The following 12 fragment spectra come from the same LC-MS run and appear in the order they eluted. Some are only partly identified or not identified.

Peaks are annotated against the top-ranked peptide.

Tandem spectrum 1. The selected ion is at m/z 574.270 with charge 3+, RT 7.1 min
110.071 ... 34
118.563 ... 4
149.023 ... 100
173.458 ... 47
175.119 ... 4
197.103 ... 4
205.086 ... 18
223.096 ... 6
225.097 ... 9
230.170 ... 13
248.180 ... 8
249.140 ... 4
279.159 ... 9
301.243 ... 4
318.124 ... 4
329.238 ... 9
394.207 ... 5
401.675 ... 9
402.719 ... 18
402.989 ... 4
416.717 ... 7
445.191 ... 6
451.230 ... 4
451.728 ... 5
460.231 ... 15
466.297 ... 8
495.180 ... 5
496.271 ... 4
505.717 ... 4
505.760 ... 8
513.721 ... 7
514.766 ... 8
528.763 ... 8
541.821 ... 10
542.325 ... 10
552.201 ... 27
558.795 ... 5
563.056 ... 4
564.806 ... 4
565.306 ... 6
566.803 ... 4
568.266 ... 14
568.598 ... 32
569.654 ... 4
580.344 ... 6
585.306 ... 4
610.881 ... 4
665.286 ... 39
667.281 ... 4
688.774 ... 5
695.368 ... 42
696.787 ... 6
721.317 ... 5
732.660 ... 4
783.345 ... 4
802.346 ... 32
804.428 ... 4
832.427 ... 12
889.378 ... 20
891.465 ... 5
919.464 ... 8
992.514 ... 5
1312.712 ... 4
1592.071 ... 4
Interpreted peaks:
y1 175.119
y3 495.180
y4 552.201
y5 665.286
y6 802.346
y6^2 401.675
y7 889.378
y7^2 445.191
y8^2 513.721
y11^2 696.787
b1 329.238
b2 466.297
b3 580.344
b4 695.368
b5 832.427
b5^2 416.717
b6 919.464
b6^2 460.231
b7^2 528.763
b8^2 585.306
y2-17 318.124
b6-18^2 451.230
a1 301.243
a5 804.428
a6 891.465
parent-18^3 568.266
parent-17^3 568.598
internal-HS-28 197.103
internal-HS 225.097
Imm-H 110.071
whole tag 230.170
Sequence: [TMT6plex]-VHNDHSHLGC[Carbamidomethyl]C[Carbamidomethyl]R
ID confidence: 0.99
Calculated monoisotopic mass: 1719.7885 Da
Backbone bonds with an ion: 10 of 11
Taxon: Homo sapiens
Neutral mass: 1719.788 Da

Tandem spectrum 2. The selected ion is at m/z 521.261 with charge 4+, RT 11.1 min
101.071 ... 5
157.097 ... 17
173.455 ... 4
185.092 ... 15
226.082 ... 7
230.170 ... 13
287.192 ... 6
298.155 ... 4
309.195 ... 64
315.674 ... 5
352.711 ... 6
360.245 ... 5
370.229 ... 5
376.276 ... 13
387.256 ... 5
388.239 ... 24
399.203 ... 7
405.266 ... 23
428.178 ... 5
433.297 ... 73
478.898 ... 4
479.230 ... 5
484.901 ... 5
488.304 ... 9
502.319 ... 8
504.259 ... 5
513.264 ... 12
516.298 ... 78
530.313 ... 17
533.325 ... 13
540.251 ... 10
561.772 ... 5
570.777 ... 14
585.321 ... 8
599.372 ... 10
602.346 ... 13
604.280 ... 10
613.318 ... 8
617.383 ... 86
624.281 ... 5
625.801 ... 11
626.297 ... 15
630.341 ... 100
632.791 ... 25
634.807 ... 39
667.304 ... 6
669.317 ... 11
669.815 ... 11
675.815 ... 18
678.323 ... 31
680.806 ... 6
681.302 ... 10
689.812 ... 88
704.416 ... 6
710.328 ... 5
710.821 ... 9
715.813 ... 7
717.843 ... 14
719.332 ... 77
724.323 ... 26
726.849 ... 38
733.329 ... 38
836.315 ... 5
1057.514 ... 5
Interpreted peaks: no assignments
Sequence: unknown
Neutral mass: 2081.015 Da

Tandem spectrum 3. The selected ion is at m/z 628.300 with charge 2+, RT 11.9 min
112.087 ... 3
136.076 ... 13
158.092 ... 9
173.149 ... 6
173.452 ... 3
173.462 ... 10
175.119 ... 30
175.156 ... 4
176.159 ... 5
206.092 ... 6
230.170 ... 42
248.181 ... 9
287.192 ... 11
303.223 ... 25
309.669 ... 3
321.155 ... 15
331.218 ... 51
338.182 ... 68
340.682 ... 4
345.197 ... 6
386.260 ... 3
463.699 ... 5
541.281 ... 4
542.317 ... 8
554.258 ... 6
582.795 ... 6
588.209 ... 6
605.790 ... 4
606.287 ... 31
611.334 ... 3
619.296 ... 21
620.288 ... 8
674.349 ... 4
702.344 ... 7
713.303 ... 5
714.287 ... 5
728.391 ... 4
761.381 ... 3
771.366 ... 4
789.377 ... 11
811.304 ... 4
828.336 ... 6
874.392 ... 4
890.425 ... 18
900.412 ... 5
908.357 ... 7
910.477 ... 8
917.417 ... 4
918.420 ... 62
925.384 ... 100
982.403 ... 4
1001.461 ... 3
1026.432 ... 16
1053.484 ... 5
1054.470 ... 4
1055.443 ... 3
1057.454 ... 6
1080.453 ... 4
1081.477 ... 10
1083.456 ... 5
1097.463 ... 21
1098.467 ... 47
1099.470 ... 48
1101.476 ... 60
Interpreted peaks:
y1 175.119
y2 338.182
y4 554.258
y5 714.287
y6 828.336
y7 925.384
b1 331.218
b3 542.317
b4 702.344
b5 789.377
b6 918.420
b7 1081.477
y1-17 158.092
y2-17 321.155
y6-17 811.304
y7-17 908.357
b5-18 771.366
b6-18 900.412
a1 303.223
a4 674.349
a5 761.381
a6 890.425
a7 1053.484
parent-18^2 619.296
internal-PNC[Carbamidomethyl]SQ[Deamidated] 588.209
Imm-R-17 112.087
Imm-Y 136.076
whole tag 230.170
Sequence: [TMT6plex]-TPNC[Carbamidomethyl]SQ[Deamidated]YR
ID confidence: 0.99
Calculated monoisotopic mass: 1254.5866 Da
Backbone bonds with an ion: 7 of 7
Taxon: Homo sapiens
Neutral mass: 1254.585 Da

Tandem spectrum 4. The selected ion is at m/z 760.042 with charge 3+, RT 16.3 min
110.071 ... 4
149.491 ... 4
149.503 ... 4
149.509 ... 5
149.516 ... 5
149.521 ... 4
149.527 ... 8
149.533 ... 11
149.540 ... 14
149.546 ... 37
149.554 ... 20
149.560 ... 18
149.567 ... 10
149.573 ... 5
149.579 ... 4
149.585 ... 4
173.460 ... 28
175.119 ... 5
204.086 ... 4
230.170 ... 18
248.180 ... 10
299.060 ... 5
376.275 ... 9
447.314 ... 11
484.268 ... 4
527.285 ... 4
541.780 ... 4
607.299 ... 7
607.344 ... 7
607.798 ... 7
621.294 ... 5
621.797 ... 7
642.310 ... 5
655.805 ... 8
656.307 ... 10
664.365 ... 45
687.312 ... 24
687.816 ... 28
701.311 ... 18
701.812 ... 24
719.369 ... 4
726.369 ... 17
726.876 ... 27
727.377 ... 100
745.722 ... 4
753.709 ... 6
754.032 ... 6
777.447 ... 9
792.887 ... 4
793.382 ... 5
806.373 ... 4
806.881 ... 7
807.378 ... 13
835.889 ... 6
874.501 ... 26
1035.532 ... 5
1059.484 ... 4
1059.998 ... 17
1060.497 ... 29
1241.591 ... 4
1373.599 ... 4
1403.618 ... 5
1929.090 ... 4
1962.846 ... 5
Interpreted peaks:
y1 376.275
y2 447.314
y3 607.344
y4 664.365
y5 777.447
y6 874.501
b6 1241.591
b6^2 621.294
b7^2 701.311
b9^2 806.373
whole tag 230.170
b6^2 isotope 621.797
b7^2 isotope 701.812
b9^2 isotope 806.881
b9^2 2nd isotope 807.378
Sequence: [TMT6plex]-K[TMT6plex]SC[Carbamidomethyl]C[Carbamidomethyl]SC[Carbamidomethyl]C[Carbamidomethyl]PLGC[Carbamidomethyl]AK[TMT6plex] picked at isotope +3
ID confidence: 0.99
Calculated monoisotopic mass: 2274.1020 Da
Backbone bonds with an ion: 7 of 12
Neutral mass: 2277.104 Da (M+3 peak)

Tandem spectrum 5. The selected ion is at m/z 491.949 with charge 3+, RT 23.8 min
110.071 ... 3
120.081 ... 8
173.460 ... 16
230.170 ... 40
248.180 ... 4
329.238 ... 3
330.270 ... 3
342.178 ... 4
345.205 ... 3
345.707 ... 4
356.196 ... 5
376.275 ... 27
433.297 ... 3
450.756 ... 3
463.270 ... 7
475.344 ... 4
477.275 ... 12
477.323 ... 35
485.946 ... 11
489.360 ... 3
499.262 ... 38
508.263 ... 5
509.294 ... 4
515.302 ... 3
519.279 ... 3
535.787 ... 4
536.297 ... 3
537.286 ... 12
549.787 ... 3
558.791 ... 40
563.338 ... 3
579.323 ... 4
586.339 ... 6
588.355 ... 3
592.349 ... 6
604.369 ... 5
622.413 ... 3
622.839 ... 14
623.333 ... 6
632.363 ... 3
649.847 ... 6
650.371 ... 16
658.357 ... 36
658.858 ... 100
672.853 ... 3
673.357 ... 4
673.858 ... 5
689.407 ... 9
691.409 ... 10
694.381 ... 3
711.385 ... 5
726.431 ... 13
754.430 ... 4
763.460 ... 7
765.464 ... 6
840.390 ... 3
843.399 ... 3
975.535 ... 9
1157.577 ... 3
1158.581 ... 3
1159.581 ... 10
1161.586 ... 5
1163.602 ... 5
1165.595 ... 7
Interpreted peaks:
y1 376.275
y2 477.323
y4 711.385
y4^2 356.196
y8^2 579.323
b3 537.286
b4 650.371
b5 763.460
b3-18 519.279
b4-18 632.363
a3 509.294
parent-18^3 485.946
whole tag 230.170
Sequence: [TMT6plex]-SGYLLPDTK[TMT6plex], carrying a sodium ion in place of a proton (+21.982 Da) at an undetermined site
ID confidence: 0.90
Taxon: Homo sapiens
Neutral mass: 1472.825 Da

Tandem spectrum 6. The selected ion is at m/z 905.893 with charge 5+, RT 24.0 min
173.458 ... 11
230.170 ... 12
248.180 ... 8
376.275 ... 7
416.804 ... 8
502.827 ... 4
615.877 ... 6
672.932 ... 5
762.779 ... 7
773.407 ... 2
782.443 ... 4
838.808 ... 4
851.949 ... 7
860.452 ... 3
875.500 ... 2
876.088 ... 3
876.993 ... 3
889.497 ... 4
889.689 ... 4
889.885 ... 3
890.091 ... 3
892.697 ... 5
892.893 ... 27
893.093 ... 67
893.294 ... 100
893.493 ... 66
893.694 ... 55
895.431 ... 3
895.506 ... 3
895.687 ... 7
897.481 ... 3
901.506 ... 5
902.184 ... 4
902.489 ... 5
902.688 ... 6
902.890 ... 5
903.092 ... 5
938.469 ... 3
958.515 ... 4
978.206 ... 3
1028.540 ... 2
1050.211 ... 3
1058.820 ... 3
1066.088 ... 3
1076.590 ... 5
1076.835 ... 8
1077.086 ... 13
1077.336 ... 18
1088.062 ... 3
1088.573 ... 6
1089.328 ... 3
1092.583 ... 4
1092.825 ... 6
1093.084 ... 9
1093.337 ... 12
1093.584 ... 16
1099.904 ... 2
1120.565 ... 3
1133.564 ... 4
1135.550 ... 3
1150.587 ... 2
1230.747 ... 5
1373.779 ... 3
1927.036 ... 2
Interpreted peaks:
y1 376.275
y3^2 416.804
y5^2 502.827
y7 1230.747
y7^2 615.877
b6 860.452
b12^2 851.949
b15^3 762.779
parent-64^5 892.893
whole tag 230.170
parent-64^5 isotope 893.093
parent-64^5 2nd isotope 893.294
parent-64^5 3rd isotope 893.493
Sequence: [TMT6plex]-SLEEATPSK[TMT6plex]EGDILK[TMT6plex]PEEETM[Oxidation]EFPEGDK[TMT6plex]VK[TMT6plex] picked at isotope +1
ID confidence: 0.60
Also possible: something unlisted, probability 0.40
Neutral mass: 4524.429 Da (M+1 peak)

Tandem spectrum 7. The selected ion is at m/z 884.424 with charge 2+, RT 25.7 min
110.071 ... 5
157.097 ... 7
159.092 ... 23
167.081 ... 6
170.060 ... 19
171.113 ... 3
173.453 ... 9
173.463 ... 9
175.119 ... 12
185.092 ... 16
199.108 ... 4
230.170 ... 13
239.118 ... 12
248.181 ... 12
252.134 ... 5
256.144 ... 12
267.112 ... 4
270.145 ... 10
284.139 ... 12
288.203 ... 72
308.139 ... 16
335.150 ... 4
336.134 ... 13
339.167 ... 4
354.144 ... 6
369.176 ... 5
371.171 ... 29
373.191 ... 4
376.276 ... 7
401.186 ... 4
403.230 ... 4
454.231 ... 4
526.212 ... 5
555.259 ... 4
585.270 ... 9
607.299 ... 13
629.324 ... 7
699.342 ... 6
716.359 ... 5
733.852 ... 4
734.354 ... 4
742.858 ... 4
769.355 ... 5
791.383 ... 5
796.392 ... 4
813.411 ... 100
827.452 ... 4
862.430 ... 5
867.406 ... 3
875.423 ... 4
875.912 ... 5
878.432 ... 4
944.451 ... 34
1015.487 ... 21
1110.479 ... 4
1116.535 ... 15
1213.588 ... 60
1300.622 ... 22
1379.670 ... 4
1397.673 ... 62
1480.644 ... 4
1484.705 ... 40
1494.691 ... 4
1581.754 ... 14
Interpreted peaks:
y1 175.119
y2 288.203
y3 403.230
y5 629.324
y6 716.359
y7 813.411
y8 944.451
y9 1015.487
y10 1116.535
y11 1213.588
y11^2 607.299
y12 1300.622
y13 1397.673
y13^2 699.342
y14 1484.705
y14^2 742.858
y15 1581.754
y15^2 791.383
b2 284.139
b3 371.171
b5 555.259
b14 1480.644
y13-18 1379.670
y14-18^2 733.852
a2 256.144
parent-18^2 875.423
parent-17^2 875.912
internal-PS-28 157.097
internal-PS-18 167.081
internal-PT-28 171.113
internal-PS 185.092
internal-PT 199.108
internal-PTA-18 252.134
internal-PTA 270.145
internal-PSPS 369.176
internal-PTAM 401.186
internal-PSPTA 454.231
internal-PSPED 526.212
internal-PSPTAM 585.270
Imm-W 159.092
y14-18^2 isotope 734.354
Sequence: WPSPSPTAMPSPEDLR
ID confidence: 0.99
Calculated monoisotopic mass: 1766.8298 Da
Backbone bonds with an ion: 14 of 15
Taxon: Homo sapiens
Neutral mass: 1766.833 Da

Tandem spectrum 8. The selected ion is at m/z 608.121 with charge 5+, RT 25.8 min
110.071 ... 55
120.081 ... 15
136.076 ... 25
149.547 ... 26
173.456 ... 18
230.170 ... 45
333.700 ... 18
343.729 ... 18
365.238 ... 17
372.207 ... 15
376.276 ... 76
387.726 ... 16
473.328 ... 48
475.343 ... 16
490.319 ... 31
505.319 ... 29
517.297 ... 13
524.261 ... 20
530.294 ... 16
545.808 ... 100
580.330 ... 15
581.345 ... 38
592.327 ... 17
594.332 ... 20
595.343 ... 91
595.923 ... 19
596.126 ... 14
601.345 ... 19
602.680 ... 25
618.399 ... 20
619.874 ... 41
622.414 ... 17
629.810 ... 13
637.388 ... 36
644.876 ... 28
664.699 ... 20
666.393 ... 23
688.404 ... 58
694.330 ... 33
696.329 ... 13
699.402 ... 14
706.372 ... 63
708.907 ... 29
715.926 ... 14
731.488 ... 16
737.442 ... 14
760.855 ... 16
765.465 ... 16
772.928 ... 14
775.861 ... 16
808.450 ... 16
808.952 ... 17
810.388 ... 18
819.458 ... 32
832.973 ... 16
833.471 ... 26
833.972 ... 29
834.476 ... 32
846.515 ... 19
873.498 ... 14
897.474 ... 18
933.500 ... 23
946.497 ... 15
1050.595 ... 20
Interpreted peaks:
y1 376.276
y2 475.343
y3 622.414
y4 737.442
y5 897.474
y9^2 696.329
y10^2 760.855
y11^2 810.388
b8^2 594.332
Imm-H 110.071
Imm-F 120.081
Imm-Y 136.076
whole tag 230.170
Sequence: [TMT6plex]-ARQYPWGVVQVENENHC[Carbamidomethyl]DFVK[TMT6plex] picked at isotope +3
ID confidence: 0.80
Also possible: something unlisted, probability 0.20
Neutral mass: 3035.569 Da (M+3 peak)

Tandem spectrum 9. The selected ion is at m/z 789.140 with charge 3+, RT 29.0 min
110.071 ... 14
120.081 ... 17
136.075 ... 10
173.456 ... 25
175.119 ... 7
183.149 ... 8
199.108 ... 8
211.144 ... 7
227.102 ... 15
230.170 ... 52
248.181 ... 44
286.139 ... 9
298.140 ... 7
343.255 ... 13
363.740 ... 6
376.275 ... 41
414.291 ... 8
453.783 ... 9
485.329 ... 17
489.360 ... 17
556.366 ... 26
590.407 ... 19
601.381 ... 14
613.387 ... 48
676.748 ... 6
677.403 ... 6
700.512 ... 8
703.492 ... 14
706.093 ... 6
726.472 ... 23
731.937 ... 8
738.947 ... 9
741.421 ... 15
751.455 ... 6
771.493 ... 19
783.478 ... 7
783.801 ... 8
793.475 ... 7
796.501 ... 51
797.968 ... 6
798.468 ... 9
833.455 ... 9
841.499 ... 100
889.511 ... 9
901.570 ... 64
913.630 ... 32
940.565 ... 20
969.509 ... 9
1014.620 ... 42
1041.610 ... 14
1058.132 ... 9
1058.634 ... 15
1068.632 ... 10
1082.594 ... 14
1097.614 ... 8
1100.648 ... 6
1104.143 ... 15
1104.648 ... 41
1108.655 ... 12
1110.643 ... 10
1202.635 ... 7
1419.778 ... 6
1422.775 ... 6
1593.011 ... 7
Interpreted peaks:
y1 376.275
y2 489.360
y5 771.493
y12^2 833.455
b1 343.255
b2 700.512
b8^2 741.421
b9^2 797.968
y10-18 1422.775
Imm-Y 136.075
whole tag 230.170
b9^2 isotope 798.468
Sequence: [TMT6plex]-LK[TMT6plex]PQYLEELPGQLK[TMT6plex] + a sodium ion in place of a proton (+21.982 Da) (site open)
ID confidence: 0.40
Also possible: something unlisted, probability 0.60
Neutral mass: 2364.398 Da

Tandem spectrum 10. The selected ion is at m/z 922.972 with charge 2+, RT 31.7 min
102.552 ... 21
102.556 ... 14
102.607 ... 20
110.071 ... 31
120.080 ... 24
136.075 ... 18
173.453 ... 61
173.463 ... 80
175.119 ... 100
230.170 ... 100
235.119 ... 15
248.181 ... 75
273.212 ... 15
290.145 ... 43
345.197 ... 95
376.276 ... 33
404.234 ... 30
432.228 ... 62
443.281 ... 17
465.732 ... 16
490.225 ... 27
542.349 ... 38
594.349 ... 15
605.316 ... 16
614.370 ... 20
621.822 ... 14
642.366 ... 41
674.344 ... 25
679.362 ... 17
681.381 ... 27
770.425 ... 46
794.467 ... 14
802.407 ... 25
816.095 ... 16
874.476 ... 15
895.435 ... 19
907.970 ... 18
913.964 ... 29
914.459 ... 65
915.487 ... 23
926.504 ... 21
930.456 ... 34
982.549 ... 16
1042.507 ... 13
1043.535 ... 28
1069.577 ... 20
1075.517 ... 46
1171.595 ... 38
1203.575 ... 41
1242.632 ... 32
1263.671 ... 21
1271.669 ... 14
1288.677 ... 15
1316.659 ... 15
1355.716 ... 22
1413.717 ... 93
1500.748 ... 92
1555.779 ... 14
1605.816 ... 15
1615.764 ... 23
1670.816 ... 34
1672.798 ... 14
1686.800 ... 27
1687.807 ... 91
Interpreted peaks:
y1 175.119
y2 290.145
y4 490.225
y6 674.344
y7 802.407
y8 915.487
y9 1075.517
y10 1203.575
y11 1316.659
y12 1413.717
y13 1500.748
b1 345.197
b2 432.228
b4 642.366
b5 770.425
b6 930.456
b7 1043.535
b8 1171.595
b9 1242.632
b10 1355.716
b13 1670.816
a2 404.234
a4 614.370
parent-18^2 913.964
parent-17^2 914.459
whole tag 230.170
Sequence: [TMT6plex]-DSPIQC[Carbamidomethyl]IQAIAEN[Deamidated]R
ID confidence: 0.99
Calculated monoisotopic mass: 1843.9301 Da
Backbone bonds with an ion: 12 of 13
Taxon: Homo sapiens
Neutral mass: 1843.929 Da

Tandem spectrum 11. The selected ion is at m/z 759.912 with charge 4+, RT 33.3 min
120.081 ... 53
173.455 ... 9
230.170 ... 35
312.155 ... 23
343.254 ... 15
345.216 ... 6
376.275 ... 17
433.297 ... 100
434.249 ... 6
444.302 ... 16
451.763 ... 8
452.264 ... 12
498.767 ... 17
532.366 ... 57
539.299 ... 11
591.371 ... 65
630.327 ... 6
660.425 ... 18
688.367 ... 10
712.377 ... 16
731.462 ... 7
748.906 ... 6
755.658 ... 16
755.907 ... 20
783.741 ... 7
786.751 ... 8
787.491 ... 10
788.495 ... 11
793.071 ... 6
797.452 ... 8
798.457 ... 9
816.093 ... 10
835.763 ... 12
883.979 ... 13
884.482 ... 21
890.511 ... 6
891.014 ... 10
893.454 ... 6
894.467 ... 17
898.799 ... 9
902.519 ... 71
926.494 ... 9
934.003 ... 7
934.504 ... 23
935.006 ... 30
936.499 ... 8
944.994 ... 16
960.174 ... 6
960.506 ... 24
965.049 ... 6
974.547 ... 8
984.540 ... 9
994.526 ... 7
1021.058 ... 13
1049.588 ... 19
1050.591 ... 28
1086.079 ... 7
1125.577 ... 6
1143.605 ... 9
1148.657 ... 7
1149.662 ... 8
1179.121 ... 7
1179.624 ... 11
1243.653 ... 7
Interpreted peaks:
y1 376.275
y2 433.297
y3 532.366
y4 660.425
y5 731.462
y7^2 498.767
y10^3 539.299
y12^2 894.467
y13^2 944.994
y13^3 630.327
y14^2 994.526
y15^3 712.377
y16^2 1125.577
y17^3 783.741
y18^3 816.093
y20^3 898.799
b1 343.254
b2 444.302
b3 591.371
b5 787.491
b6 902.519
b7 1049.588
b8 1148.657
b14^2 1021.058
parent-17^4 755.658
internal-PVD 312.155
Imm-F 120.081
whole tag 230.170
parent-17^4 isotope 755.907
b8 isotope 1149.662
Sequence: [TMT6plex]-ITFPVDFVTGDK[TMT6plex]FDENAQVGK[TMT6plex], carrying a sodium ion in place of a proton (+21.982 Da) at an undetermined site
ID confidence: 0.90
Taxon: Homo sapiens
Neutral mass: 3035.619 Da

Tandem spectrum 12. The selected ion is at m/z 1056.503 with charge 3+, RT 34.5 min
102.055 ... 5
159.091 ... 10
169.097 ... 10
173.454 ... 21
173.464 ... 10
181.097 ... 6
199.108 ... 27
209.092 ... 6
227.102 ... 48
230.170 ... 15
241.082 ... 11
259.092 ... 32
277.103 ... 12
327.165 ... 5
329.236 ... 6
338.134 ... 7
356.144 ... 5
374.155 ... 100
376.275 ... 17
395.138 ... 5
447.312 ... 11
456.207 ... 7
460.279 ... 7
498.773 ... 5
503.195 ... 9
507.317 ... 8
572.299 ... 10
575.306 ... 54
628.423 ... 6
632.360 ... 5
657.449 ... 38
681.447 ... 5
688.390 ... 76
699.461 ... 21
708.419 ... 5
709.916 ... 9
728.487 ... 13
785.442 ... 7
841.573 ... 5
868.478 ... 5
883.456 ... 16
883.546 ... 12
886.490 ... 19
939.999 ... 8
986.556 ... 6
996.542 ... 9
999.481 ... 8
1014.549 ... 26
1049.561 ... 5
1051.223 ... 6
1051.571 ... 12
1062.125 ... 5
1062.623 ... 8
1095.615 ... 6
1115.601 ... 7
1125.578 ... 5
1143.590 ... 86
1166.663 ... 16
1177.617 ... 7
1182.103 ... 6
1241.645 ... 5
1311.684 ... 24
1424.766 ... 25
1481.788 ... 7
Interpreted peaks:
y2 277.103
y3 374.155
y4 503.195
b1 329.236
b2 460.279
b3 575.306
b4 688.390
b5 785.442
b6 886.490
b7 1014.549
b8 1143.590
b10 1311.684
b11 1424.766
b12 1481.788
y2-18 259.092
y3-18 356.144
b6-18 868.478
b7-18 996.542
b8-18 1125.578
a7 986.556
a8 1115.601
internal-PA 169.097
internal-PT-18 181.097
internal-PT 199.108
internal-EP-18 209.092
internal-EP 227.102
internal-PTQ 327.165
internal-C[Carbamidomethyl]YA 395.138
internal-PTQE 456.207
Imm-E 102.055
Imm-W 159.091
whole tag 230.170
Sequence: [TMT6plex]-VMDLPTQEPALGTTC[Carbamidomethyl]YASGWGSIEPEE
ID confidence: 0.90
Calculated monoisotopic mass: 3166.4678 Da
Backbone bonds with an ion: 14 of 26
Taxon: Homo sapiens
Neutral mass: 3166.487 Da
Specificity: one end was not made by the enzyme

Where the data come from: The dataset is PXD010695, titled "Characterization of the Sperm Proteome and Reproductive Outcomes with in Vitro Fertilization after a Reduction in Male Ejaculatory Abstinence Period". Species of origin: Homo sapiens. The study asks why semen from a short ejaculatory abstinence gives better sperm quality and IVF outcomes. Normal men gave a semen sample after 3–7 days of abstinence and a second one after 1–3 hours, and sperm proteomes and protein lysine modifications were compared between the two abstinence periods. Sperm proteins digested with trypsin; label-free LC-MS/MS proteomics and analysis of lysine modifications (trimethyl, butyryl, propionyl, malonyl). Enzymatic digestion was performed using trypsin. Tandem mass spectra were obtained on Orbitrap Fusion by means of HCD fragmentation.